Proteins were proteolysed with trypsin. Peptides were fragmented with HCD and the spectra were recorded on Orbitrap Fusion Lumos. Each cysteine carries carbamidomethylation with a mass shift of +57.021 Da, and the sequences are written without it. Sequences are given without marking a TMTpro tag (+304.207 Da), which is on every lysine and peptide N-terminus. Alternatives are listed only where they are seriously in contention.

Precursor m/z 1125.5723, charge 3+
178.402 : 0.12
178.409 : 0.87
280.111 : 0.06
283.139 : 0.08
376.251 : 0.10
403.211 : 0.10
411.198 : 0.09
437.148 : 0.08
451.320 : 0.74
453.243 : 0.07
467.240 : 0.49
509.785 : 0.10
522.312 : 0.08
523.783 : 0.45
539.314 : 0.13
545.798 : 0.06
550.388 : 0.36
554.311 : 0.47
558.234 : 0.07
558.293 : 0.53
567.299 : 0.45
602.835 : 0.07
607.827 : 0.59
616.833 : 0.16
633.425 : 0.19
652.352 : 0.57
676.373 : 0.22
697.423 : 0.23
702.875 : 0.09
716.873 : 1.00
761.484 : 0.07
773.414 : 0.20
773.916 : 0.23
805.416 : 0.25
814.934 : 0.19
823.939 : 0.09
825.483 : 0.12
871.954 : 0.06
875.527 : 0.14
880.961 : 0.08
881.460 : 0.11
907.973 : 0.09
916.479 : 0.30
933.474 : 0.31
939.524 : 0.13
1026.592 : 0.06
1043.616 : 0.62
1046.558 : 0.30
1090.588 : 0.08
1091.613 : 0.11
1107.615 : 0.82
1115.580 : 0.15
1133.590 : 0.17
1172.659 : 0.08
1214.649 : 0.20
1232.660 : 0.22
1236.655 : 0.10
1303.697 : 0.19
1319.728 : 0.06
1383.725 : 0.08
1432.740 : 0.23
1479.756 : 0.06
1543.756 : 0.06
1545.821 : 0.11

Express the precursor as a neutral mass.
Subtract 1.00728 from the m/z and multiply the result by 3: 3373.695 Da.

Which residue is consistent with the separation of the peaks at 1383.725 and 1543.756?
They sit 160.031 apart, and that matches cysteine (C) with carbamidomethylation (residue mass 160.031).

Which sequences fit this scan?
AYHEQLSVAEITNACFEPANQM[+15.9949]VK (almost certain)

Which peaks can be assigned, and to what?
int PAN at 283.139; b1 at 376.251; b4++ at 403.211; int PANQ at 411.198; int CFE at 437.148; y1 at 451.320; b5++ at 467.240; y7-CH4SO++ at 522.312; b6++ at 523.783; b2 at 539.314; y7-NH3++ at 545.798; y2 at 550.388; y7++ at 554.311; int YHEQ at 558.234; b7-H2O++ at 558.293; b7++ at 567.299; b8-H2O++ at 607.827; b8++ at 616.833; y3-CH4SO at 633.425; b9++ at 652.352; b3 at 676.373; y3 at 697.423; b10++ at 716.873; y4-CH4SO at 761.484; b11++ at 773.414; b11++ 13C at 773.916; b4 at 805.416; b12-H2O++ at 814.934; b12++ at 823.939; y4 at 825.483; b13-H2O++ at 871.954; y5-CH4SO at 875.527; b13++ at 880.961; b13++ 13C at 881.460; b14-NH3++ at 907.973; b14++ at 916.479; b5 at 933.474; y5 at 939.524; y7-CH4SO at 1043.616; b6 at 1046.558; y7-NH3 at 1090.588; y7 at 1107.615; b7-H2O at 1115.580; b7 at 1133.590; y8-CH4SO at 1172.659; b8-H2O at 1214.649; b8 at 1232.660; y8 at 1236.655; b9 at 1303.697; y9-CH4SO at 1319.728; y9 at 1383.725; b10 at 1432.740; y10-CH4SO at 1479.756; y10 at 1543.756; b11 at 1545.821